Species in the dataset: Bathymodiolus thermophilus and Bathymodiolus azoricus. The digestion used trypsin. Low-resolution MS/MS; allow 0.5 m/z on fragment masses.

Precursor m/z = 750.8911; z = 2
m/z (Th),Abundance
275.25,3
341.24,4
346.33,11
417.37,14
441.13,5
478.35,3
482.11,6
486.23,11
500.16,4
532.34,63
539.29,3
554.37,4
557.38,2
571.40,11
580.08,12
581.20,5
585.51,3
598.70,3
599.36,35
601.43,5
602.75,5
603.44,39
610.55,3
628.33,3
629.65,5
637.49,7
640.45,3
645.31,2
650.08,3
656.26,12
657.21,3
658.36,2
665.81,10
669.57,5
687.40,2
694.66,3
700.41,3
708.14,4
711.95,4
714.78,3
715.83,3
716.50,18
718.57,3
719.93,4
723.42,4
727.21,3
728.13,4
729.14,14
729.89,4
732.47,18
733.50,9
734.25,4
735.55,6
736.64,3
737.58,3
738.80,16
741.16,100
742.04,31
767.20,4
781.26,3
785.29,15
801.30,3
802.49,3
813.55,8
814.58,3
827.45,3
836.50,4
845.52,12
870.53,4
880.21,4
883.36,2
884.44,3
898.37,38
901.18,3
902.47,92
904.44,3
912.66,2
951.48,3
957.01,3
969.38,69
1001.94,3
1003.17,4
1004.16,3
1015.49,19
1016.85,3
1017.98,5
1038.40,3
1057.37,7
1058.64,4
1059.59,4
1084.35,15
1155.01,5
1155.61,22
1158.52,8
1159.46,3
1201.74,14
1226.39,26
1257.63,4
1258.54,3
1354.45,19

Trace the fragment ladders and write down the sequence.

The 2+ precursor ion, m/z 750.8911, has neutral mass 1499.768 Da.

y ions in order from the C-terminus, measured from water plus a proton (19.018):
y2 275.25: +256.23 = maybe K/Q + K/Q
y3 346.33: +71.08 = A
y4 417.37: +71.04 = A
y5 532.34: +114.97 = D
y6 603.44: +71.10 = A
y7 716.50: +113.06 = L/I
y8 845.52: +129.02 = E
y9 902.47: +56.95 = G
y10 1015.49: +113.02 = L/I
y11 1201.74: +186.25 = W
The last y ion falls 299.03 short of MH+, which corresponds to possibly L/I + W

b series, read from the N-terminus, starting from a proton (1.007):
b(n) 486.23: +485.22 = an open gap
b(n) 599.36: +113.13 = L/I
b(n) 656.26: +56.90 = G
b(n) 785.29: +129.03 = E
b(n) 898.37: +113.08 = L/I
b(n) 969.38: +71.01 = A
b(n) 1084.35: +114.97 = D
b(n) 1155.61: +71.26 = A
b(n) 1226.39: +70.78 = A
b(n) 1354.45: +128.06 = K/Q
Last b -> MH+ - H2O (whole peptide): 128.31 = K/Q

These steps get as far as [299.03 Da]WLGELADAA(K/Q)(K/Q), leaving the gaps open. Each L may be isoleucine.

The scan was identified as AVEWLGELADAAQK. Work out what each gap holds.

- AVE: calculated 299.148, observed 299.03
Calculated mass 1499.762 Da; observed 1499.768 Da.

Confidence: near certain, 99%
Peak assignments:
y2 275.25
y3 346.33
y4 417.37
b4 486.23
y5 532.34
a5 571.40
b5 599.36
y6 603.44
a6 628.33
b6 656.26
b6 isotope 657.21
y12^2+ 665.81
y7 716.50
b7 785.29
y8-18 827.45
y8 845.52
y9-18 884.44
b8 898.37
y9 902.47
b9-18 951.48
b9 969.38
y10 1015.49
b10 1084.35
b11 1155.61
y11 1201.74
b12 1226.39
b13 1354.45